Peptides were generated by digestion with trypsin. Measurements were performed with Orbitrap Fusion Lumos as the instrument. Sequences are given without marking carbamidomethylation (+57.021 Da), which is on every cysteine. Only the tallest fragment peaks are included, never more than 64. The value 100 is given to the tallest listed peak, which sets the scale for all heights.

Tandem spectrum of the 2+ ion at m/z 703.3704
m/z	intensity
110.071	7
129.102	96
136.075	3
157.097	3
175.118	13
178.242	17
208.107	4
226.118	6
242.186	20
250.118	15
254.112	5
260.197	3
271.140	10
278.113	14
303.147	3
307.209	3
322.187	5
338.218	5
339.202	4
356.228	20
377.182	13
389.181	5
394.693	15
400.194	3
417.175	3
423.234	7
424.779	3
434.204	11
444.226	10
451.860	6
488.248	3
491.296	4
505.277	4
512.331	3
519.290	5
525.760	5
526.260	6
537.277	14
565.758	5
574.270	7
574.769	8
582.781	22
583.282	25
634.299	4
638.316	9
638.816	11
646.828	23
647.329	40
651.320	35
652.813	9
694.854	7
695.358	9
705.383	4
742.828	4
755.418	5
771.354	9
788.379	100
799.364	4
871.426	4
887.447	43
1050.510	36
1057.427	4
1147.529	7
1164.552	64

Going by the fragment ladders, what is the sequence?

The precursor is at m/z 703.3704, its charge is 2+, and its neutral mass is 1404.726 Da.

Reading the y ions from the C-terminus, with water plus a proton (19.018) as the start:
y1 175.118: +156.100 = R
y2 322.187: +147.069 = F
y3 423.234: +101.047 = T
y4 537.277: +114.043 = N
y5 651.320: +114.043 = N
y6 788.379: +137.059 = H
y7 887.447: +99.068 = V
y8 1050.510: +163.063 = Y
y9 1164.552: +114.042 = N
The whole peptide (MH+) lies 241.18 above the last y ion, matching a gap (could be K + L/I, in either order)

The b series is read from the N-terminus and starts from a proton (1.007):
b2 242.186: +241.179 = a gap (could be K + L/I, in either order)
b3 356.228: +114.042 = N
b4 519.290: +163.062 = Y
b6 755.418: +236.128 = a gap (could be H + V, in either order)

That gives [241.179]NYVHNNTFR; these steps do not settle the rest.

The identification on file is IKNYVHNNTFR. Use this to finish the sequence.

IK accounts for the 241.179 gap (calc. 241.179).
Calculated mass 1404.726 Da; observed 1404.726 Da.

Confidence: 0.99
Identified fragments: 788.379 [y6], 1164.552 [y9], 887.447 [y7], 1050.510 [y8], 651.320 [y5], 583.282 [y9++ isotope], 646.828 [y10++], 582.781 [y9++], 356.228 [b3], 242.186 [b2], 394.693 [y6++], 250.118 [int NY-CO], 278.113 [int NY], 537.277 [y4], 377.182 [int NYV], 175.118 [y1], 638.816 [y10-NH3++ isotope], 444.226 [y7++], 638.316 [y10-NH3++], 695.358 [precursor-NH3++ isotope], 771.354 [y6-NH3], 574.769 [y9-NH3++ isotope], 423.234 [y3], 574.270 [y9-NH3++], 1147.529 [y9-NH3], 110.071 [immonium H], 694.854 [precursor-NH3++], 526.260 [y8++ isotope], 525.760 [y8++], 755.418 [b6], 322.187 [y2], 519.290 [b4], 338.218 [b3-H2O], 505.277 [int KNYV], 339.202 [b3-NH3], 634.299 [y5-NH3], 491.296 [a4], 136.075 [immonium Y], 400.194 [int YVH]